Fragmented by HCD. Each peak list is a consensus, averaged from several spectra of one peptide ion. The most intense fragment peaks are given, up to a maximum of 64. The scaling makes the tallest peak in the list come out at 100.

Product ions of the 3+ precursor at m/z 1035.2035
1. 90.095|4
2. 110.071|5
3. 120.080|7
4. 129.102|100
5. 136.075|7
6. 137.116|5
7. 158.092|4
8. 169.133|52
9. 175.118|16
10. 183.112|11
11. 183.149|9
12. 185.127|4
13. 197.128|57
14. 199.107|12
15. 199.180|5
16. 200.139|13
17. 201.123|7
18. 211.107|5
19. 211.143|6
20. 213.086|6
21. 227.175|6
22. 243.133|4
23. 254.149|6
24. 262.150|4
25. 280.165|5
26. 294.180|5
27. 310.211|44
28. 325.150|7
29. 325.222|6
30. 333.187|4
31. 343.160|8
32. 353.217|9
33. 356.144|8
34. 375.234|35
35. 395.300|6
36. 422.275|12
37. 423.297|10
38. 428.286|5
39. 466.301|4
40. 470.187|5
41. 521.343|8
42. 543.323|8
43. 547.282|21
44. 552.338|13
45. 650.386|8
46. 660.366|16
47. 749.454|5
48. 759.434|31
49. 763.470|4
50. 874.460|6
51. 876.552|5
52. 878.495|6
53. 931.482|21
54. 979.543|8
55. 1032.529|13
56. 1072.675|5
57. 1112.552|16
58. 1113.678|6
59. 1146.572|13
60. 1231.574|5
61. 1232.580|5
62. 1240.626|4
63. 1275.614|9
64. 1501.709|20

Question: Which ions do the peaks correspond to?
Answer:
175.118: y1
262.150: y2
375.234: y3
547.282: y5
660.366: y6
759.434: y7
874.460: y8
931.482: y9
1032.529: y10
1146.572: y11
1275.614: y12
1501.709: y14
197.128: b2
310.211: b3
423.297: b4
552.338: b5
158.092: y1-NH3
169.133: a2
395.300: a4
183.112: internal LS-H2O
183.149: internal PI-CO
199.107: internal TP
199.180: internal LL-CO
201.123: internal LS
211.143: internal PI
227.175: internal LL
243.133: internal LE
356.144: internal PEE
470.187: internal PEEN

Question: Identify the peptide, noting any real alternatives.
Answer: {"PVLLEPIM(ox)K(+8)VEVETPEENTGDVIGDLSR": 0.99}

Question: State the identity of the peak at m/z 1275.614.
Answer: m/z 1275.614, ion y12, the last 12 residues (ENTGDVIGDLSR), charge 1+.